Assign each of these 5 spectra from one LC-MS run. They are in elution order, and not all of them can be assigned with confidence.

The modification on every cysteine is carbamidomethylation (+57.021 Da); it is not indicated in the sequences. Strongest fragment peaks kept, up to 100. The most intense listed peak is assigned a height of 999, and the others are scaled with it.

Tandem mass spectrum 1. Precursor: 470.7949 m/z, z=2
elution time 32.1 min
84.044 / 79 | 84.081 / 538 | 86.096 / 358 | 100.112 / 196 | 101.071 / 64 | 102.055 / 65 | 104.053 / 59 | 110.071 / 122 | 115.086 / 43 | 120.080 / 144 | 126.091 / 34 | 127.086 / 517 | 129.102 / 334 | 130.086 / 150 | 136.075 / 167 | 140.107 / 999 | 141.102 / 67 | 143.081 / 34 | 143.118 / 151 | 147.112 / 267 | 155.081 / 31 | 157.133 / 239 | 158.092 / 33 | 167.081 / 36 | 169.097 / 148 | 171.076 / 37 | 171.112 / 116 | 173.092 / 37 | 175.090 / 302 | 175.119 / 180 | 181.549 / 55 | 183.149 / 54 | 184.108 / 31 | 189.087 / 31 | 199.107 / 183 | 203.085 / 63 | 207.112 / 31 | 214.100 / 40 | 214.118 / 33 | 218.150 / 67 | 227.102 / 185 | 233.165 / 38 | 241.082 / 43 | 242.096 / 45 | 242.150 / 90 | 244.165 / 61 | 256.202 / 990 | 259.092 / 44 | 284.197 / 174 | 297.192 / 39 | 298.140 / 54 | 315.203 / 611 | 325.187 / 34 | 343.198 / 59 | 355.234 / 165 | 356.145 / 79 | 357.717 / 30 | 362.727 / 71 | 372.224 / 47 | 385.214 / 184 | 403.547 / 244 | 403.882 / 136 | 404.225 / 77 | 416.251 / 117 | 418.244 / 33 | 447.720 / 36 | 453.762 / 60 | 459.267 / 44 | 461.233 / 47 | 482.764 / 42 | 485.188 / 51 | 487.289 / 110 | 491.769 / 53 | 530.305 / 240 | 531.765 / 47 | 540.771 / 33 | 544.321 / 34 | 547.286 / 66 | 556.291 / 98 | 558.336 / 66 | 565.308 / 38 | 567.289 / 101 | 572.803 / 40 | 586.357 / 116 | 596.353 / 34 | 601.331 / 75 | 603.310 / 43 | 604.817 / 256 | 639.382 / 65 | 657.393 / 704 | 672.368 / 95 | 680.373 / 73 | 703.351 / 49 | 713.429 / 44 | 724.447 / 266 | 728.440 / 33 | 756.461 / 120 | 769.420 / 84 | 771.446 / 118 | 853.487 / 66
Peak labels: y1 147.112 | y2 218.150 | y3 315.203 | y4 416.251 | y5 487.289 | y6 586.357 | y7 657.393 | y8 756.461 | b2 284.197 | b3 355.234 | y1-H2O 129.102 | y1-NH3 130.086 | y3-H2O 297.192 | y7-H2O 639.382 | a1 157.133 | a2 256.202 | internal AVA 242.150 | internal AVAT 343.198 | K-NH3 immonium 84.081
Peptide call: K[Propionyl]VAVATPAK, high, 90%
Modifications: propionylation on K1
Theoretical neutral mass: 939.5753 Da
Backbone bonds with an ion: 8 of 8
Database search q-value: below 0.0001
Protein's organism: Homo sapiens
Precursor neutral mass: 939.575 Da

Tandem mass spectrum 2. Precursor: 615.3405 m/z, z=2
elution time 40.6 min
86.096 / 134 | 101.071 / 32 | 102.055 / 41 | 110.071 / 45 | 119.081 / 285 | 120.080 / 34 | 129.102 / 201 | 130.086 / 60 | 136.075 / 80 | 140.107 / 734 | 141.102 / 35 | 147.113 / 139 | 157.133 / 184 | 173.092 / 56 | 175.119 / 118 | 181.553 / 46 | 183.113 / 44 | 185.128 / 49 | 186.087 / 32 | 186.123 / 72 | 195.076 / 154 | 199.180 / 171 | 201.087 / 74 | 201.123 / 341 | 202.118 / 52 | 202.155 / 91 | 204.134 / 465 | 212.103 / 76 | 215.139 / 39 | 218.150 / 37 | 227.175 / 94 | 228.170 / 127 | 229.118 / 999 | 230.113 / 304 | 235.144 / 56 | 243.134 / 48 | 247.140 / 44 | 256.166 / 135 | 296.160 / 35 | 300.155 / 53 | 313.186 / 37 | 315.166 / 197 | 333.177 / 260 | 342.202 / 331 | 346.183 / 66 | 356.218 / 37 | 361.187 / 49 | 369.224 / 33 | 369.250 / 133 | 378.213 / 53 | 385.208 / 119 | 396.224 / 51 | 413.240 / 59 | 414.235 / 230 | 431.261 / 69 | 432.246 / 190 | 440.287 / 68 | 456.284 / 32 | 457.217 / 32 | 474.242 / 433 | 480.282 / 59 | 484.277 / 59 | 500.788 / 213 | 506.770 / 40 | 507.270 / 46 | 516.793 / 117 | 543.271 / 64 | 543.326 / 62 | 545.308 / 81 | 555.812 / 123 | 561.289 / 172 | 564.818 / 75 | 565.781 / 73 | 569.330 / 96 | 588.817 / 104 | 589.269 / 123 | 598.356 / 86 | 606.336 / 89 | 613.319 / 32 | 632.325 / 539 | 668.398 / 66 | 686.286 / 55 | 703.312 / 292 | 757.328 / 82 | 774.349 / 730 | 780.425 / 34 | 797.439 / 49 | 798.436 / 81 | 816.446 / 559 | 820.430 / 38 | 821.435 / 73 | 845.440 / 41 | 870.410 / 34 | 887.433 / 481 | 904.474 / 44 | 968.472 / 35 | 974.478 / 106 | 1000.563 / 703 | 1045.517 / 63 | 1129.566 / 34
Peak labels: y1 147.113 | y2 204.134 | y3 333.177 | y4 432.246 | y5 561.289 | y6 632.325 | y7 816.446 | y8 1000.563 | y8++ 500.788 | y9++ 564.818 | b2 230.113 | b3 414.235 | b4 598.356 | b6 798.436 | y1-H2O 129.102 | y1-NH3 130.086 | y2-H2O 186.123 | y3-H2O 315.166 | y9-H2O++ 555.812 | b2-H2O 212.103 | b3-H2O 396.224 | b6-H2O 780.425 | a2 202.118 | p-H2O++ 606.336 | internal AEV 300.155 | internal K[Propionyl]AE 385.208 | internal K[Propionyl]K[Propionyl]A 440.287 | internal K[Propionyl]AEV 484.277 | internal K[Propionyl]K[Propionyl]AE 569.330 | Q immonium 101.071 | E immonium 102.055
Peptide call: TQK[Propionyl]K[Propionyl]AEVEGK, high, 90%
Modifications: propionylation on K3 and propionylation on K4
Theoretical neutral mass: 1228.6663 Da
Backbone bonds with an ion: 9 of 9
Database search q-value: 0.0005
Protein's organism: Homo sapiens
Precursor neutral mass: 1228.666 Da

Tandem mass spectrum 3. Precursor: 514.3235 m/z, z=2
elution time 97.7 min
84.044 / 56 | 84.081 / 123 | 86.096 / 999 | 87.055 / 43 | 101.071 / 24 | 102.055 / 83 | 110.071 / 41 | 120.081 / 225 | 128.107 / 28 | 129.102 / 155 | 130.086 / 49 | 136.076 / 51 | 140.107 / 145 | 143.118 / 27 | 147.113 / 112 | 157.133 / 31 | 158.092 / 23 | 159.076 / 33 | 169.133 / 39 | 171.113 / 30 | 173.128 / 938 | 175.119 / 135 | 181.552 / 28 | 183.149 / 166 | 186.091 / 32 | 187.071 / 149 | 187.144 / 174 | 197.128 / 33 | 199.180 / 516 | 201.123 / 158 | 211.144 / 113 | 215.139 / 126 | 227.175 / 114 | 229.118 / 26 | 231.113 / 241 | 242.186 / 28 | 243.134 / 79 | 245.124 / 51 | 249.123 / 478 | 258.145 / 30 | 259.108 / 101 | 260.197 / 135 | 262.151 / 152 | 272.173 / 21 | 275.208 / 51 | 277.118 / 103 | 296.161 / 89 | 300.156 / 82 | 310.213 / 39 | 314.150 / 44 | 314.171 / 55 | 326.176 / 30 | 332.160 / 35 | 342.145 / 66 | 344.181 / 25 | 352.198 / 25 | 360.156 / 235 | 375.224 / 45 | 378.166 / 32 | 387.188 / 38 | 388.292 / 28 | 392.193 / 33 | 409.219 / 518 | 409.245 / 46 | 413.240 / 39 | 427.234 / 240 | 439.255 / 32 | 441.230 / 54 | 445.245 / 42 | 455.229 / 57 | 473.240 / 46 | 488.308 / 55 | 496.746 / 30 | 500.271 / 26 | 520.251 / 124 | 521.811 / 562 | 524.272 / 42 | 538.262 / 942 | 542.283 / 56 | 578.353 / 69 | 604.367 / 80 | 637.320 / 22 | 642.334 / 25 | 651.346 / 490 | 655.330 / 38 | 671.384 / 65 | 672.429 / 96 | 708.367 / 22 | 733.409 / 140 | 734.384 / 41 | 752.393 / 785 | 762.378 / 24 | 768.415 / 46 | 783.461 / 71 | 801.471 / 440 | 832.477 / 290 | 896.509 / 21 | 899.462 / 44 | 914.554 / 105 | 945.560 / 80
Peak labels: y1 147.113 | y2 260.197 | y3 375.224 | y4 488.308 | y5 672.429 | y6 801.471 | y7 914.554 | b2 227.175 | y1-H2O 129.102 | y1-NH3 130.086 | y2-H2O 242.186 | y6-H2O 783.461 | a2 199.180 | internal K[Propionyl]LD 413.240 | internal EK[Propionyl]LD 542.283 | E-H2O immonium 84.044 | K-NH3 immonium 84.081 | L/I immonium 86.096 | E immonium 102.055
Peptide call: LIEK[Propionyl]LDIK, moderate, 75%
Precursor neutral mass: 1026.632 Da

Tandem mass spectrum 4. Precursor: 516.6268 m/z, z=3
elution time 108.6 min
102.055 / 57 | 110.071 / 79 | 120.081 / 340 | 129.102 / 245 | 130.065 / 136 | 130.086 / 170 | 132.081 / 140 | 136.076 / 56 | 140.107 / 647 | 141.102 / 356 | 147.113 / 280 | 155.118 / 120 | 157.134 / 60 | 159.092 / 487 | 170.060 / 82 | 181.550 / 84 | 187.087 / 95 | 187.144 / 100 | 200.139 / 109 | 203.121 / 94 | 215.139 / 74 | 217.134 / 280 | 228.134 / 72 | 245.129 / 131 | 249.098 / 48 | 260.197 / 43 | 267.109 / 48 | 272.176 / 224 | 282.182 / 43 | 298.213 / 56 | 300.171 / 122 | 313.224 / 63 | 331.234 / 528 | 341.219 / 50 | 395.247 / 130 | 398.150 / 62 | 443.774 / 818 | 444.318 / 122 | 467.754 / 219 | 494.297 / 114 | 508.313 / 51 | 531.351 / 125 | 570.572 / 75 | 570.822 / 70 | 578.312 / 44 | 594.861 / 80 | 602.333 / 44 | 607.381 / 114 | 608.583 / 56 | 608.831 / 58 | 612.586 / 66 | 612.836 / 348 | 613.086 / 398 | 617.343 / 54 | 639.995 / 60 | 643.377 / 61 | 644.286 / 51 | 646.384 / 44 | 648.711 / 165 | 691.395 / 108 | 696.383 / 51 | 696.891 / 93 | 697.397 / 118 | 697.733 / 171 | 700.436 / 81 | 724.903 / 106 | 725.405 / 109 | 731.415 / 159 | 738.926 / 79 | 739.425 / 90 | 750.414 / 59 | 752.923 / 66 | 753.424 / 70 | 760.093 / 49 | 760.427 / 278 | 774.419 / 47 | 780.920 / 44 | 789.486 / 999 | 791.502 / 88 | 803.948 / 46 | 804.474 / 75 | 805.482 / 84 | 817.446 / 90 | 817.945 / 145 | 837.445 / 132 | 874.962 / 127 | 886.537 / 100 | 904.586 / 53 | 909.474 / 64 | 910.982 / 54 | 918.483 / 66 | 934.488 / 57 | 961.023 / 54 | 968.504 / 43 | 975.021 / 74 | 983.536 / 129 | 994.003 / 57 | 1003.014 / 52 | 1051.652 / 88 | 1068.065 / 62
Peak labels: y1 147.113 | y2 331.234 | y3 494.297 | y4 607.381 | y5 791.502 | y6 904.586 | y7 1051.652 | y8++ 594.861 | y10++ 724.903 | b5 644.286 | y1-H2O 129.102 | y1-NH3 130.086 | y2-H2O 313.224 | a2 203.121 | E immonium 102.055 | H immonium 110.071 | F immonium 120.081 | Y immonium 136.076 | y10++ 13C 725.405
Peptide call: VMEHFIK[Propionyl]LYK[Propionyl]K, high, 90%
Modifications: propionylation on K7 and propionylation on K10
Theoretical neutral mass: 1546.8582 Da
Backbone bonds with an ion: 9 of 10
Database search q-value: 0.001
Protein's organism: Homo sapiens
Precursor neutral mass: 1546.859 Da

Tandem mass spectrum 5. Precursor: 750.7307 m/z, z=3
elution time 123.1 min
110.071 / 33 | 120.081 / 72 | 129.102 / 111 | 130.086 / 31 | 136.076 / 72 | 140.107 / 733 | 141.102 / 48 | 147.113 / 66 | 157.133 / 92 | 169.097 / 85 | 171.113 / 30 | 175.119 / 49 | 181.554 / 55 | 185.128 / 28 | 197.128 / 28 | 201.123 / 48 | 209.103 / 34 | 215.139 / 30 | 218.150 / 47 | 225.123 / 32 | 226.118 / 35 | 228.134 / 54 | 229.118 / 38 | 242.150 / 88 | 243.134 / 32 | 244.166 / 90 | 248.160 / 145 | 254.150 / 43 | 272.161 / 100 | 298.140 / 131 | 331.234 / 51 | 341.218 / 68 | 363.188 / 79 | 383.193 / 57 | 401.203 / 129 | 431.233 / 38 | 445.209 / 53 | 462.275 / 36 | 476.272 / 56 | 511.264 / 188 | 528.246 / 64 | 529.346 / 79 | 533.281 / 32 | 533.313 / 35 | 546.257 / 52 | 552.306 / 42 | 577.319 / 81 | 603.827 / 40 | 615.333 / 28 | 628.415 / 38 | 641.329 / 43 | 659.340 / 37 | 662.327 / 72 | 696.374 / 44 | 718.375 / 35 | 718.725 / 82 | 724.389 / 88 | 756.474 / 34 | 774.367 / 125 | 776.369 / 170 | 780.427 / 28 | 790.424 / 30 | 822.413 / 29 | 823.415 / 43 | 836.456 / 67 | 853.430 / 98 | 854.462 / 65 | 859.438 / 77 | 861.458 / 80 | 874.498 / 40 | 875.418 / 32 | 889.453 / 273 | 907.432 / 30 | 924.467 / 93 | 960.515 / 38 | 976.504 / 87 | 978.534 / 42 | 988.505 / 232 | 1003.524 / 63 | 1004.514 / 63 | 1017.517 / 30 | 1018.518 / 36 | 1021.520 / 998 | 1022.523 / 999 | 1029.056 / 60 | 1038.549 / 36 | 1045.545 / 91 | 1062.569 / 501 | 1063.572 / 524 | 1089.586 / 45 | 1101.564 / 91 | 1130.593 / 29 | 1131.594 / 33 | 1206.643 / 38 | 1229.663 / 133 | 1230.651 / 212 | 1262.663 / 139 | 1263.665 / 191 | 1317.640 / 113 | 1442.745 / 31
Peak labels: y1 147.113 | y2 248.160 | y3 363.188 | y4 476.272 | y5 577.319 | y6 724.389 | y7 853.430 | y8 924.467 | y9 1021.520 | y9++ 511.264 | y11 1262.663 | b2 209.103 | b6 533.281 | b7 662.327 | b9 776.369 | b10 889.453 | b12 1045.545 | b13 1229.663 | b13++ 615.333 | y1-H2O 129.102 | y1-NH3 130.086 | a10 861.458 | internal GGL 228.134 | internal PAE 298.140 | internal VGK[Propionyl] 341.218 | internal PAEF 445.209 | internal PAEFT 546.257 | internal PAEFTI 659.340 | H immonium 110.071 | F immonium 120.081 | y9 13C 1022.523 | y11 13C 1263.665
Peptide call: AHGPGLEGGLVGK[Propionyl]PAEFTIDTK, high, 90%
Modifications: propionylation on K13
Theoretical neutral mass: 2249.1692 Da
Backbone bonds with an ion: 16 of 21
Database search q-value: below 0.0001
Protein's organism: Homo sapiens
Precursor neutral mass: 2249.170 Da

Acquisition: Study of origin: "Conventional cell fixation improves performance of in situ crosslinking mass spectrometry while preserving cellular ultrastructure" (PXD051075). Organisms in this study: Escherichia coli and Homo sapiens. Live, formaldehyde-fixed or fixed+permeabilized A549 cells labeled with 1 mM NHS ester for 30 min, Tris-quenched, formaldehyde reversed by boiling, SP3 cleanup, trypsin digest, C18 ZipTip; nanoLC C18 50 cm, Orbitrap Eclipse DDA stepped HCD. The sample: strain: A549; material: cells; treatment: 4% formaldehyde fixation; dose: 1 mM labeling reagent; time: 30 min labeling; medium: Ham's F-12K with 10% FBS. The proteins underwent trypsin digestion. Instrument and fragmentation method: Orbitrap Eclipse, HCD.